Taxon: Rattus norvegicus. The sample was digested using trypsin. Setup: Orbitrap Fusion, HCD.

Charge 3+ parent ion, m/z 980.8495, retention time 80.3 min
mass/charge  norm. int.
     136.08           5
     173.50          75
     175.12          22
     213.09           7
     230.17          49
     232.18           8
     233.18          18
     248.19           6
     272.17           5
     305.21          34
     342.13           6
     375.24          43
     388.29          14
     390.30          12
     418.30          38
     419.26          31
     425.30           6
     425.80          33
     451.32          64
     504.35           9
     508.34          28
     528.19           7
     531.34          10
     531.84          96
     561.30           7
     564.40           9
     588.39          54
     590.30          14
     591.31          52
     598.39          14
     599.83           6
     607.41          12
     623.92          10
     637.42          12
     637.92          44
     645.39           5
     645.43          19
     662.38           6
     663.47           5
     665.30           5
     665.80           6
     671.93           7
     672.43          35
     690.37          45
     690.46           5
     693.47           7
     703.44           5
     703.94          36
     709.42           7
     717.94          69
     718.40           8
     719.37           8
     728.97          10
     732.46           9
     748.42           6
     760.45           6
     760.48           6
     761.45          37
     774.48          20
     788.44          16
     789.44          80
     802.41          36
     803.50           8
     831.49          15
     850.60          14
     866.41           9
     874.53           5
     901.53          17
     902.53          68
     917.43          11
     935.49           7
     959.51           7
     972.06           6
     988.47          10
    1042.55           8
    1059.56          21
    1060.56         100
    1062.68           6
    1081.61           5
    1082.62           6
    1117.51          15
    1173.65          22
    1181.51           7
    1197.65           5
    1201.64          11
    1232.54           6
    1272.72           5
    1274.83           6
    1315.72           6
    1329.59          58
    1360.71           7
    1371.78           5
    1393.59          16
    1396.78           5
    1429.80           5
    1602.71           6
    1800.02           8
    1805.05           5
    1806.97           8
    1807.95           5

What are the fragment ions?
y1 at 175.12, y3 at 375.24, y5 at 561.30, y7 at 719.37, y8 at 866.41, y11 at 1181.51, y13 at 1393.59, y18^3 at 665.30, b1 at 418.30, b2 at 850.60, b2^2 at 425.80, b4 at 1062.68, b4^2 at 531.84, b5^2 at 588.39, b6 at 1274.83, b6^2 at 637.92, b7^2 at 717.94, b8^2 at 774.48, y8-CH4SO at 802.41, y9-CH4SO at 917.43, y10-CH4SO at 988.47, y11-CH4SO at 1117.51, y12-CH4SO at 1232.54, y13-CH4SO at 1329.59, y15-CH4SO at 1602.71, b7-NH3^2 at 709.42, a1 at 390.30, precursor-CH4SO^3 at 959.51, int(PDE) at 342.13, int(PDEAD) at 528.19, int(K[TMTpro]PD) at 645.39, cleaved tag at 305.21

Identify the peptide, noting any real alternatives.
1) [TMTpro]-LK[TMTpro]PDIVC[Carbamidomethyl]IPDEADM[Oxidation]GTADSLR 99%
Further peaks fit a co-eluting peptide: [TMTpro]-NGDVVIPSDYFK[TMTpro] (2+), giving y1 at 451.32, b3 at 591.31, y2 at 598.39, b4 at 690.37, y3 at 761.45, b5 at 789.44, b6 at 902.53, y6 at 1060.56, y7 at 1173.65, b9 at 1201.64, y8 at 1272.72, y9 at 1371.78